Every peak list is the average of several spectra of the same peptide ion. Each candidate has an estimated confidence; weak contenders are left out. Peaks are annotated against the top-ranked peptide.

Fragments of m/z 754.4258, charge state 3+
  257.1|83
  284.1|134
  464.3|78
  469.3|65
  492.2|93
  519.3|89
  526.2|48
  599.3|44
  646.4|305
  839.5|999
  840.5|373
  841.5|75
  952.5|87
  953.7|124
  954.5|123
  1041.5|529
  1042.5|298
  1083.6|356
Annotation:
mz,ion
839.5,y(7)
1083.6,y(9) +IM
284.1,b(3) +IIG
492.2,b(5) +AH
1041.5,b(10)
257.1,y(2)-NH3
464.3,a(5)
646.4,b(12)^2 or y(11)^2
952.5,b(9)-H2O or y(8)-H2O
840.5,y(7) iso1
1042.5,b(10) iso1
Proposed peptide: IIGAHFFSPAHIMPLLEIVR
Probability: 90%
Chemical formula: C108H169N27O24S; Explained intensity: 85%; Cleavages seen: 5 of 19

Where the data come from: Material from Zea mays was analysed. How were the ions fragmented? By HCD. Expect fragment mass errors of up to 0.5 m/z.